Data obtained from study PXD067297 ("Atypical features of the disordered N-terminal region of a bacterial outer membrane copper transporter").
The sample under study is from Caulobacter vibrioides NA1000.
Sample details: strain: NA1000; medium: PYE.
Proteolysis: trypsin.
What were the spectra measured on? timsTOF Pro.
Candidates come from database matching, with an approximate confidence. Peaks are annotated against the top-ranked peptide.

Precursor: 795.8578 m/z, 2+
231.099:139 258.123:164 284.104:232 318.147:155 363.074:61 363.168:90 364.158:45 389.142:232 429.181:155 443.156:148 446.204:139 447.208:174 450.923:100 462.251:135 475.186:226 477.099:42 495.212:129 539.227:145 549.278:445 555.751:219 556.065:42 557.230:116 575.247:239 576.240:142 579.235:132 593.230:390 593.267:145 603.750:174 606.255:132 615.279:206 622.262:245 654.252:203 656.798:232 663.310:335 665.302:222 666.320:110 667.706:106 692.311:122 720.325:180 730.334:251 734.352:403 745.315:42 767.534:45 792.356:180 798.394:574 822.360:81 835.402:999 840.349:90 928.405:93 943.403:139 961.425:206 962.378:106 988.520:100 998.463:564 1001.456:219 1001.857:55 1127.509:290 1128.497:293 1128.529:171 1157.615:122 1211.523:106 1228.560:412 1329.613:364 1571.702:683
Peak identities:
462.251	y3
549.278	y4
663.310	y5
734.352	y6
835.402	y7
998.463	y8
1127.509	y9
1228.560	y10
1329.613	y11
665.302	y11 2+
363.168	b3
593.267	b5
928.405	b8
555.751	y9-NH3 2+
1211.523	y10-NH3
656.798	y11-NH3 2+
730.334	y12-NH3 2+
446.204	b4-H2O
575.247	b5-H2O
576.240	b5-NH3
840.349	b7-NH3
231.099	internal TE
495.212	internal TTEY
Likeliest peptide: NFTTEYTANSWTR
Conf.: high, 99%
Other candidates: none close
Calculated mass: 1589.7110 Da
Cleavages seen: 9 of 12
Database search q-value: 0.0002
Source protein: Long-chain fatty acid transport protein (CCNA_02179, A0A0H3CA13)
Protein positions: 141-153
Protein's organism: Caulobacter vibrioides
Precursor neutral mass: 1589.701 Da